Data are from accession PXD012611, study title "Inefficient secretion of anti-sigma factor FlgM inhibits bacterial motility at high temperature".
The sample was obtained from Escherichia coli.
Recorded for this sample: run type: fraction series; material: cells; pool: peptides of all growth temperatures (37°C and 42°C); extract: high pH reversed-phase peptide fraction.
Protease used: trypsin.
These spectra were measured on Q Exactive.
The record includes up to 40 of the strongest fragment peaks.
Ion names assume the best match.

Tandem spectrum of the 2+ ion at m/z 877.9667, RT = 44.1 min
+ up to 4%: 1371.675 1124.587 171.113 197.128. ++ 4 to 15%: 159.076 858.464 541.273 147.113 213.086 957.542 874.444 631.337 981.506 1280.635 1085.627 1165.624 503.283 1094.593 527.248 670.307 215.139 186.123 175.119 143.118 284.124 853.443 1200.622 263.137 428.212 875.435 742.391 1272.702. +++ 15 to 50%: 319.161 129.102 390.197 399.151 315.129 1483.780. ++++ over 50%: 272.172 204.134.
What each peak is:
147.113	y1
204.134	y2
319.161	y3
390.197	y4
503.283	y5
631.337	y6
858.464	y8
957.542	y9
1085.627	y10
1483.780	y14
742.391	y14^2
159.076	b2
670.307	b7
1124.587	b11
129.102	y1-18
186.123	y2-18
143.118	internal-GI-28
171.113	internal-GI
213.086	internal-PD
284.124	internal-PDA
399.151	internal-PDAD
428.212	internal-QIAD
527.248	internal-PDADK
ID: TGIPDADKVNIQIADGK 99%
Molecular formula: C75H127N21O27; Theoretical neutral mass: 1753.9210 Da; Precursor error: -1.2 ppm; Share of listed intensity explained: 62%; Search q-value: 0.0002; Organism: Escherichia coli; Precursor neutral mass: 1753.919 Da; Residues the ladder does not order: T1-G2, P4-D7, N10-I11